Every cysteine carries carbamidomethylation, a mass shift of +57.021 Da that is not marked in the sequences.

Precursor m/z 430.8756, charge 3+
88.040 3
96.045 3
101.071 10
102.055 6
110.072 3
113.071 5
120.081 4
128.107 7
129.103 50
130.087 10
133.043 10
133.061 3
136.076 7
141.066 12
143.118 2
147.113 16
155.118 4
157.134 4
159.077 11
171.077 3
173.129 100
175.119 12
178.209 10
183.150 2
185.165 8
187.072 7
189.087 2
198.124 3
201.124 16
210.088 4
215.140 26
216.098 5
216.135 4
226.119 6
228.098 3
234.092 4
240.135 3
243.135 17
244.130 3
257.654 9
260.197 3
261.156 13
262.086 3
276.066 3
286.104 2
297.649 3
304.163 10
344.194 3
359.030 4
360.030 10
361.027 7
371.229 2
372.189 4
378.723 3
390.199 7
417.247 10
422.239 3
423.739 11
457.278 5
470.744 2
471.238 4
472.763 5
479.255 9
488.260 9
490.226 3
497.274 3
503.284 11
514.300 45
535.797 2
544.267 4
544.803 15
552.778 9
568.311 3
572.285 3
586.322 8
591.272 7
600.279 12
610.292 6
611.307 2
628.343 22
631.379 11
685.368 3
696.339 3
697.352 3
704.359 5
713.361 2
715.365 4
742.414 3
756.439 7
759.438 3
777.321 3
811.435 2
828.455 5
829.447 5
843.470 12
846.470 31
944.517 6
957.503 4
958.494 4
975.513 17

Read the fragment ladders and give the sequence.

The precursor at m/z 430.8756 with charge 3+ has a neutral mass of 1289.605 Da.

y fragments, read from the C-terminus, starting with one water and one proton (19.018):
y1 175.119: +156.101 = R
y2 304.163: +129.044 = E
y3 417.247: +113.084 = L/I
y4 514.300: +97.053 = P
y5 628.343: +114.043 = N
y6 756.439: +128.096 = K
y7 843.470: +87.031 = S
y8 944.517: +101.047 = T
Mass difference, last y ion to MH+: 346.10 = possibly C(+57.02) + W (order not shown)

Start at 1.007 (a proton) and follow the b series from the N-terminus:
b ion 187.072: +186.065 = possibly W, or A + D, or E + G (order not shown)
b ion 777.321: +590.249 = an unassigned stretch

Between the cleavages of b 187.072 and y 944.517, by the precursor mass: 160.03 = C(+57.02)

Reading, N- to C-terminus: <gap 186.065>CTSKNPLER (unresolved stretches are given as masses). Leu and Ile weigh the same, so both are written L.

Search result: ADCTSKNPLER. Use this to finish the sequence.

186.065 = AD (calculated 186.064)
The peptide's calculated mass is 1289.603 Da.

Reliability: 99%
Labelled peaks: {"175.12": "y1+", "304.16": "y2+", "417.25": "y3+", "514.30": "y4+", "257.65": "y4++", "628.34": "y5+", "756.44": "y6+", "378.72": "y6++", "843.47": "y7+", "422.24": "y7++", "944.52": "y8+", "472.76": "y8++", "552.78": "y9++", "610.29": "y10++", "187.07": "b2+", "777.32": "b7+", "497.27": "y4-NH3+", "544.27": "y9-NH3++", "159.08": "a2+", "88.04": "imm D", "102.06": "imm E", "133.04": "imm C(cam)"}